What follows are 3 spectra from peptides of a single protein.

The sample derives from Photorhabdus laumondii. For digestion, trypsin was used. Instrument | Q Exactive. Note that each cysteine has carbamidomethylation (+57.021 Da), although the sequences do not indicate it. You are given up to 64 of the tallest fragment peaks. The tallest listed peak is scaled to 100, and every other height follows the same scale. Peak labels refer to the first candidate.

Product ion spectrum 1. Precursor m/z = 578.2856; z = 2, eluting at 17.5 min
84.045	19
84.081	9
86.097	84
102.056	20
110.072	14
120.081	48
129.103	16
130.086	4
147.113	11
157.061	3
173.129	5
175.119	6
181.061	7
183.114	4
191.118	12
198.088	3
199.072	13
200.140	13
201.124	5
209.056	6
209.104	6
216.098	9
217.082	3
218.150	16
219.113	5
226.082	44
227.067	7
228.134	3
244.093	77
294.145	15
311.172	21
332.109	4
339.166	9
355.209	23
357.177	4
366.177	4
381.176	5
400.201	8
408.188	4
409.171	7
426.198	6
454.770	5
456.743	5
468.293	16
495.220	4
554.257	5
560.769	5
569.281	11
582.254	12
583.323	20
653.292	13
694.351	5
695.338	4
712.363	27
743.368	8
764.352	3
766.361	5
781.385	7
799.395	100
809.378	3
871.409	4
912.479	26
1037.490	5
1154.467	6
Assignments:
799.395: y7
86.097: immonium L/I
244.093: b2
226.082: b2-H2O
712.363: y6
912.479: y8
355.209: y3
583.323: y5
102.056: a1
84.045: immonium E-H2O
218.150: y2
129.103: y1-H2O
468.293: y4
110.072: immonium H
199.072: SE-H2O internal
200.140: y2-H2O
569.281: p-H2O++
147.113: y1
84.081: immonium K-NH3
216.098: a2
339.166: b3-H2O
400.201: y7++
781.385: y7-H2O
227.067: b2-NH3
426.198: b4-H2O
209.104: HA internal
201.124: y2-NH3
694.351: y6-H2O
456.743: y8++
332.109: SED internal
357.177: b3
366.177: DLH internal
695.338: y6-NH3
130.086: y1-NH3
495.220: EDLH internal
228.134: NI internal
217.082: SE internal
Top hit: ENISEDLHAK (prob. 99%)

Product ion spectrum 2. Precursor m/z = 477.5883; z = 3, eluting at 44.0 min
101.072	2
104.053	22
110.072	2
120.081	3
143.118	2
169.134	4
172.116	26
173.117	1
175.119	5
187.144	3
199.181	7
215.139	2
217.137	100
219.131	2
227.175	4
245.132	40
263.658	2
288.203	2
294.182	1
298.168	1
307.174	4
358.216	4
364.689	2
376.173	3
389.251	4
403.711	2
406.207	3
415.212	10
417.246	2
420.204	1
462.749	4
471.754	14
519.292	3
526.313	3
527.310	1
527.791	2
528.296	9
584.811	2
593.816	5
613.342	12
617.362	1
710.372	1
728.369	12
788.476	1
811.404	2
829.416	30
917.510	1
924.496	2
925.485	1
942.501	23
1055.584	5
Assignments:
217.137: a2
245.132: b2
829.416: y7
942.501: y8
104.053: immonium M
471.754: y8++
613.342: y5
728.369: y6
415.212: y7++
528.296: y9++
199.181: LL-CO internal
175.119: y1
1055.584: y9
593.816: y10++
389.251: y3
358.216: IML internal
307.174: y5++
227.175: LL internal
462.749: y8-H2O++
406.207: y7-H2O++
526.313: y4
519.292: y9-H2O++
376.173: b3
187.144: LT-CO internal
110.072: immonium H
364.689: y6++
263.658: y4++
811.404: y7-H2O
215.139: LT internal
288.203: y2
584.811: y10-H2O++
924.496: y8-H2O
925.485: y8-H2O iso1
527.310: y4 iso1
298.168: y5-H2O++
Top hit: MIMLLTDSHTIR (prob. 99%)

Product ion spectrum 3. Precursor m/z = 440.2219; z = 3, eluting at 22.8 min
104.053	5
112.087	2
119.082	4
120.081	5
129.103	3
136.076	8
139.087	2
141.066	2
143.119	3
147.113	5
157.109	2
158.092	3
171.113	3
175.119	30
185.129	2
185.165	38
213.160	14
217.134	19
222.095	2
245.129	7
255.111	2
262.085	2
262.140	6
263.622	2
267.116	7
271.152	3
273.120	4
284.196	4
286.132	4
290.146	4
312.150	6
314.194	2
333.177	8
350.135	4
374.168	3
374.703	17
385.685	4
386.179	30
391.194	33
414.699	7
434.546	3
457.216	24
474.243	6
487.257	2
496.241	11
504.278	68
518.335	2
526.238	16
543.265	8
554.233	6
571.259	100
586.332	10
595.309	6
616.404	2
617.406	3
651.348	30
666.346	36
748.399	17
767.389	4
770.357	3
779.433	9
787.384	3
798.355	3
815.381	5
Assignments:
571.259: b5
504.278: y4
391.194: y3
175.119: y1
386.179: b3
651.348: y5
457.216: b4
217.134: PF-CO internal
374.703: y6++
748.399: y6
543.265: a5
245.129: PF internal
554.233: b5-NH3
120.081: immonium F
815.381: b7
290.146: y2
273.120: y2-NH3
286.132: b5++
798.355: b7-NH3
787.384: a7
271.152: b2
374.168: y3-NH3
158.092: y1-NH3
434.546: p-NH3+++
157.109: y1-H2O
112.087: immonium R-NH3
487.257: y4-NH3
Top hit: RNDANPFITDR (prob. 99%)

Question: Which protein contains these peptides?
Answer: Lysine--tRNA ligase (lysS, Q7N1C8).

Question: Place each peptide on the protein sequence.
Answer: ENISEDLHAK (42-51), RNDANPFITDR (402-412), MIMLLTDSHTIR (481-492).

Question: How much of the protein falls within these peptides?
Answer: 7% of the sequence (33 out of 504 residues).